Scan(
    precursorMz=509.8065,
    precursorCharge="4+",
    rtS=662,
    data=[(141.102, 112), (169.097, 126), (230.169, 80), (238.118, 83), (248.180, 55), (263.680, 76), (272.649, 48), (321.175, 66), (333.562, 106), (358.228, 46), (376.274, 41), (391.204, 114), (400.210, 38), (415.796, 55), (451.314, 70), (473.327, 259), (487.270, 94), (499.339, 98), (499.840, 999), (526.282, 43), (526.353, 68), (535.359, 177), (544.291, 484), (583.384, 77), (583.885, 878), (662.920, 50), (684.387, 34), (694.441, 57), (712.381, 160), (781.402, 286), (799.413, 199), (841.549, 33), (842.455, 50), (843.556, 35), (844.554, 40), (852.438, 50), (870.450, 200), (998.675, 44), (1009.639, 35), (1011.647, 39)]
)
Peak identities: 376.274 y1+; 473.327 y2+; 415.796 y3++; 451.314 y4++; 998.675 y5+; 499.840 y5++; 333.562 y5+++; 535.359 y6++; 583.885 y7++; 662.920 y9++; 358.228 b1+; 487.270 b2+; 544.291 b3+; 712.381 b5+; 799.413 b6+; 870.450 b7+; 526.282 b3-H2O+; 781.402 b6-H2O+; 852.438 b7-H2O+; 684.387 a5+; 842.455 a7+; 141.102 internal PA-CO; 169.097 internal PA; 526.353 internal PAK[+229.1629]; 694.441 internal PAPAK[+229.1629]; 230.169 tag ion
Candidate sequences:
  [+229.1629]-QEGPASAPAPAK[+229.1629]PK[+229.1629] 99%
Mods: a TMT 6/10/11-plex tag on the N-terminus, a TMT 6/10/11-plex tag on K12 and a TMT 6/10/11-plex tag on K14; Chemical formula: C83[13C]12H157N20[15N]3O25; Explained intensity: 85%; Backbone bonds with an ion: 12 of 13; Protein match: Actin cytoskeleton-regulatory complex protein SLA1 (CTHT_0003190, G0RZJ6); Protein positions: 816-829; Measured neutral mass: 2035.197 Da

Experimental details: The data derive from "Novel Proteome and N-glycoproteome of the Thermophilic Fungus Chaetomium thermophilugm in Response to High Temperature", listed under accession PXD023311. Sampled organism(s): Thermochaetoides thermophila. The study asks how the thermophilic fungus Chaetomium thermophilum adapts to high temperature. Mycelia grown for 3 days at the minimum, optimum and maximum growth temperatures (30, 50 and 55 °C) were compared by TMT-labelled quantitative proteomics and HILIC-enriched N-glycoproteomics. The sample: strain: CGMCC 3.17990; material: mycelium; medium: CCM medium; time: 3 days growth; temperature: 30, 50 and 55 °C mixed in one TMT set; fraction: 8. The digestion used trypsin. Note that the data were acquired on Q Exactive Plus with HCD fragmentation.